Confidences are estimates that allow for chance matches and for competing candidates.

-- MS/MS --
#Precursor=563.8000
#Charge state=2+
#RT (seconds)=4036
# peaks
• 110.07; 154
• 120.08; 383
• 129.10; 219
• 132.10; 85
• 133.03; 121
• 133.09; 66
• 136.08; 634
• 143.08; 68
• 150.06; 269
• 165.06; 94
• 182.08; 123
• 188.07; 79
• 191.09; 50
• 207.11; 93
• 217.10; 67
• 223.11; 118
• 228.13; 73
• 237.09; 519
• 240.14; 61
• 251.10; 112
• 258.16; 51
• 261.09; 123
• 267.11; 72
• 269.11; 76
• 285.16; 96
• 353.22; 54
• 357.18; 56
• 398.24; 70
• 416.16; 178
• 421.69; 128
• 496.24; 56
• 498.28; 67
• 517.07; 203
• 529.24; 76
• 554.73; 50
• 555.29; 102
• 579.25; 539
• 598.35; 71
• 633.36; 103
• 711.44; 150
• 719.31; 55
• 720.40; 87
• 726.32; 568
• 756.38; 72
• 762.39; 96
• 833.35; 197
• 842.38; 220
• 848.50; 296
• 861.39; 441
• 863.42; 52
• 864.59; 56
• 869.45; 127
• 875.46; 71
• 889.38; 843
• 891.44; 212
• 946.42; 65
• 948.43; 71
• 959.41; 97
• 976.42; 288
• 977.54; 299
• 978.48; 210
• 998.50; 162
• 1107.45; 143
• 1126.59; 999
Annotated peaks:
imm(H): 110.07
y_1+: 150.06
b_2-H2O+: 240.14
y_2-H2O+: 261.09
b_3-H2O+: 353.22
y_3+: 416.16
y_4+: 529.24
precursor-NH3++: 555.29
b_5+: 598.35
b_6+: 711.44
y_6+: 756.38
b_7+: 848.50
y_7+: 869.45
b_8+: 977.54
y_8+: 998.50
precursor+: 1126.59
Possible peptides:
1) KELNILHEM: 0.99
PTMs: none | Elemental formula: C49H83N13O15S | Calculated monoisotopic mass: 1125.5852 Da | Error: +0.2 ppm | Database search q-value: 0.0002

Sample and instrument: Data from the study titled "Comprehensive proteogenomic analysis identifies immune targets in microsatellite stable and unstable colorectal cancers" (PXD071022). Species: Homo sapiens. Data were acquired on peptides that had not been treated with a protease. Measured on Orbitrap Ascend.